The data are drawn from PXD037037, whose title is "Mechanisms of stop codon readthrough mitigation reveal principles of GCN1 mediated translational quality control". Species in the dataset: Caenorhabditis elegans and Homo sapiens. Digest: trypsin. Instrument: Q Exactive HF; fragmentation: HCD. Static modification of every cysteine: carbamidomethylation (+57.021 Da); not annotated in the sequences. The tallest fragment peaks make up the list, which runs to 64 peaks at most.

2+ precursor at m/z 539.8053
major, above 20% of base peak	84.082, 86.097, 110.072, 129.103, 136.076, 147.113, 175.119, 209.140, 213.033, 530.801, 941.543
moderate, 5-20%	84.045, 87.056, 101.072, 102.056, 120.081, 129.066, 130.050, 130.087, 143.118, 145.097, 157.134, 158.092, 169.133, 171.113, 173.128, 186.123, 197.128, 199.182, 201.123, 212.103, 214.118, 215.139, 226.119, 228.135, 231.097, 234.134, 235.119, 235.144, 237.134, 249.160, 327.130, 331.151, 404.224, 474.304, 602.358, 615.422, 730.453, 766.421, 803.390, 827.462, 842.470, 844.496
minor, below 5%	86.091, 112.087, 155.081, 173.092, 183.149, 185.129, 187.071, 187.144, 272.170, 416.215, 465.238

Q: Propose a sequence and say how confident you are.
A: HPNDLLLTR
Certainty: 99%

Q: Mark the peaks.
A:
ion	m/z
imm(H)	110.072
imm(L/I)	86.097
y1	175.119
y8	941.543
p-H2O²⁺	530.801
b2	235.119
y7	844.496
y5	615.422
y7-NH3	827.462
b3-H2O	331.151
y1-NH3	158.092
imm(N)	87.056
y6	730.453
internal PND	327.130
imm(R-NH3)	112.087

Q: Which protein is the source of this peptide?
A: DNA-directed RNA polymerase subunit (rpc-1, Q18566, Caenorhabditis elegans), residues 242 to 250.

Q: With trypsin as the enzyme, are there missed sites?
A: Zero missed sites.

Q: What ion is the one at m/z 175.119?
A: m/z 175.119 is assigned as y1, that is, the last residue (R), charge 1+.